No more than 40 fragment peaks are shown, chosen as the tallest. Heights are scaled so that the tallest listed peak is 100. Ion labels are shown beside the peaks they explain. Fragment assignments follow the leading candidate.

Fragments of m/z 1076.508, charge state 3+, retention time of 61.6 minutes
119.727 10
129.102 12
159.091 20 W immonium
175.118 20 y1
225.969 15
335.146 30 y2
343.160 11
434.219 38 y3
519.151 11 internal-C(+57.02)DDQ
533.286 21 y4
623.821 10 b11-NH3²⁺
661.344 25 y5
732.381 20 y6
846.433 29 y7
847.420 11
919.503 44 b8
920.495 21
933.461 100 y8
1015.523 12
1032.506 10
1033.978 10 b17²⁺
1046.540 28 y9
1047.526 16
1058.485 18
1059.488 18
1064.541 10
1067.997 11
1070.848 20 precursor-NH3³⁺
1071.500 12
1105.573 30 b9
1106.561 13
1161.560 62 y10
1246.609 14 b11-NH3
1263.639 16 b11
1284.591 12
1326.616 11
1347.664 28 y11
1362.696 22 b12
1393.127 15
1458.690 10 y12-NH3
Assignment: VELLH(+57.02)NGVWGTVC(+57.02)DDQWDISNAQVVC(+57.02)R
How sure: 0.30
Other candidates: (+57.02)-VELLHNGVWGTVC(+57.02)DDQWDISNAQVVC(+57.02)R (confidence 0.25); VE(+57.02)LLHNGVWGTVC(+57.02)DDQWDISNAQVVC(+57.02)R (confidence 0.05)

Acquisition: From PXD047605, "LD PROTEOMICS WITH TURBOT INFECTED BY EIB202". The sample comes from Scophthalmus maximus. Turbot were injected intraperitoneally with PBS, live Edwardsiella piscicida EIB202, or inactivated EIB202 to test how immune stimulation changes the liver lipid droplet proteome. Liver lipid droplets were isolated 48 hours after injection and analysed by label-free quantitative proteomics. Conditions of this sample: material: liver lipid droplets; time: 48 hours post-injection; treatment: PBS injection (control). For digestion, trypsin was used. Instrument = Q Exactive HF; fragmentation = HCD.